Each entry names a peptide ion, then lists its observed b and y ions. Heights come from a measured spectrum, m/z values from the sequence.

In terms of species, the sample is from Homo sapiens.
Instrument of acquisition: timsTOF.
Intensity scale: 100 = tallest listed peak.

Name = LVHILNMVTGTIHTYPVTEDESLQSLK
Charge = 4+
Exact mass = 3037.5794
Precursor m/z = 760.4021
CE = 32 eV
m/z (Th)     RA           ion
347.229      58.7         y3+
350.219      45.4         b3+
402.727      45.4         y7++
411.239      84.9         b7++
460.773      50.0         b8++
475.287      62.4         y4+
511.297      46.8         b9++
524.761      66.1         y9++
575.285      58.3         y10++
588.372      43.6         y5+
624.820      55.5         y11++
646.873      41.7         b12++
675.404      51.4         y6+
690.430      22.0         b6+
765.927      32.6         b14++
804.446      19.7         y7+
821.470      33.0         b7+
847.458      59.2         b15++
919.473      40.4         y8+
930.473      33.5         y16++
945.519      100.0        b17++
996.043      66.1         b18++
1009.508     27.1         y18++
1048.516     64.2         y9+
1060.031     26.6         y19++
1060.564     46.8         b19++
1149.563     22.0         y10+
1226.115     28.9         b22++
$$$$

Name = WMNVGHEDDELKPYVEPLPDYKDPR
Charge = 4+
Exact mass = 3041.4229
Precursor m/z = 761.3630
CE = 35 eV
m/z (Th)     RA           ion
272.172      100.0        y2+
318.127      16.2         b2+
339.682      32.0         y5++
387.199      29.5         y3+
432.170      12.6         b3+
445.722      74.5         y7++
515.294      11.9         y4+
531.238      11.9         b4+
550.790      27.7         y9++
588.260      28.4         b5+
607.233      44.2         b10++
615.312      35.3         y10++
663.775      46.8         b11++
664.846      21.2         y11++
678.357      12.6         y5+
725.319      18.7         b6+
727.822      24.8         b12++
793.384      25.2         y6+
794.904      10.1         y13++
857.880      33.8         b14++
858.951      51.4         y14++
890.437      36.7         y7+
907.414      23.0         b15++
969.388      19.1         b8+
971.936      35.3         b16++
980.015      31.3         y16++
1003.521     15.1         y8+
1020.462     25.2         b17++
1037.528     18.0         y17++
1077.004     35.3         b18++
1084.415     14.4         b9+
1100.573     14.4         y9+
1159.563     27.3         y19++
1183.044     23.7         b20++
1213.458     9.4          b10+
1228.092     34.5         y20++
1229.616     15.1         y10+
1264.576     22.7         b21++
1326.542     13.3         b11+
$$$$

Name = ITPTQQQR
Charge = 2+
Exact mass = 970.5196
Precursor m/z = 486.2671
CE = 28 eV
m/z (Th)     RA           ion
303.178      15.3         y2+
431.236      35.9         y3+
559.295      34.4         y4+
660.342      38.4         y5+
757.395      100.0        y6+
858.443      6.2          y7+
$$$$

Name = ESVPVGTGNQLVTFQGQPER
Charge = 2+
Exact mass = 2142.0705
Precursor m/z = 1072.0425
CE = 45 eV
m/z (Th)     RA           ion
304.162      100.0        y2+
569.293      64.4         b6+
670.341      31.5         b7+
727.362      43.8         b8+
969.464      35.6         b10+
1061.537     56.8         y9+
$$$$

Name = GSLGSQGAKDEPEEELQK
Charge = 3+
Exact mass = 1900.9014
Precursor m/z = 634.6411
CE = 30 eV
m/z (Th)     RA           ion
258.145      60.7         b3+
275.171      98.6         y2+
436.722      92.4         y7++
451.222      76.6         b10++
501.243      46.2         y8++
515.744      62.7         b11++
530.257      24.1         b6+
564.270      96.5         b12++
587.278      55.9         b7+
622.804      34.5         y10++
646.341      51.0         y5+
686.833      63.4         y12++
750.862      88.3         y13++
757.834      84.8         b15++
775.383      49.0         y6+
794.378      47.6         y14++
822.889      100.0        y15++
872.436      42.7         y7+
879.431      91.7         y16++
901.437      40.0         b10+
1001.479     44.8         y8+
1030.480     33.1         b11+
1116.505     44.8         y9+
$$$$

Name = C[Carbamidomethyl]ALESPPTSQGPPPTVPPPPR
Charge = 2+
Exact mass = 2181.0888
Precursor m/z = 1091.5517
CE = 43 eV
m/z (Th)     RA           ion
466.277      100.0        y4+
474.202      81.7         b4+
563.330      62.0         y5+
662.398      70.4         y6+
943.419      77.4         b9+
$$$$

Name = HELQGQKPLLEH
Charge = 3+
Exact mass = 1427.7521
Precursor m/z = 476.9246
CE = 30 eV
m/z (Th)     RA           ion
256.147      14.7         y4++
267.109      21.6         b2+
283.140      6.6          b5++
285.119      18.7         y2+
304.674      13.1         y5++
380.193      31.1         b3+
398.203      8.6          y3+
411.217      13.1         b7++
432.751      18.2         y7++
459.743      19.2         b8++
461.261      8.4          y8++
508.251      13.3         b4+
511.287      18.6         y4+
516.285      12.0         b9++
565.273      14.7         b5+
572.827      8.1          b10++
608.340      100.0        y5+
637.349      6.7          b11++
646.354      13.5         y11++
693.331      16.1         b6+
736.435      16.2         y6+
821.426      7.9          b7+
864.494      4.7          y7+
921.515      7.9          y8+
1031.563     4.1          b9+
1049.574     5.6          y9+
1144.647     11.1         b10+
$$$$

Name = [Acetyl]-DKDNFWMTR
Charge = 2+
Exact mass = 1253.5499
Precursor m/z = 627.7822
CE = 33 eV
m/z (Th)     RA           ion
276.167      30.4         y2+
286.140      55.7         b2+
401.167      24.5         b3+
407.207      41.4         y3+
515.210      42.2         b4+
593.286      79.3         y4+
662.278      22.8         b5+
740.355      30.0         y5+
848.357      11.4         b6+
854.398      100.0        y6+
969.425      56.5         y7+
979.398      8.9          b7+
$$$$

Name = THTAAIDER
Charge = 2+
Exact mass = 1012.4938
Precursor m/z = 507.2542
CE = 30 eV
m/z (Th)     RA           ion
239.114      44.3         b2+
304.162      42.6         y2+
340.162      28.2         b3+
411.199      47.7         b4+
419.188      39.3         y3+
482.236      38.6         b5+
532.273      36.6         y4+
603.310      32.9         y5+
674.347      70.1         y6+
710.347      20.8         b7+
775.394      100.0        y7+
912.453      21.8         y8+
$$$$

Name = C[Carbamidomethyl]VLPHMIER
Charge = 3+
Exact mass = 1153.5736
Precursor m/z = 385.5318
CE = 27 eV
m/z (Th)     RA           ion
304.155      21.8         b5++
304.162      29.0         y2+
343.176      60.5         y5++
373.190      34.2         b3+
391.703      58.6         y6++
417.246      29.3         y3+
448.245      47.0         y7++
548.286      100.0        y4+
607.302      23.3         b5+
685.345      63.9         y5+
782.398      32.0         y6+
895.482      21.8         y7+
$$$$

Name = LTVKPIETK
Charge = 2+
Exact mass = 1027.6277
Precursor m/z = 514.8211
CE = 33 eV
m/z (Th)     RA           ion
248.160      47.6         y2+
377.203      30.0         y3+
539.355      34.8         b5+
587.340      100.0        y5+
652.439      29.4         b6+
715.435      59.4         y6+
781.482      31.0         b7+
814.503      60.4         y7+
915.551      20.3         y8+
$$$$

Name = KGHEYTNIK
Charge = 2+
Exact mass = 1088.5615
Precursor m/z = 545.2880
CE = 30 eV
m/z (Th)     RA           ion
452.225      96.6         b4+
475.287      100.0        y4+
638.351      86.5         y5+
716.336      69.7         b6+
767.393      40.5         y6+
830.379      69.7         b7+
904.452      74.2         y7+
943.463      77.5         b8+
961.474      56.2         y8+
$$$$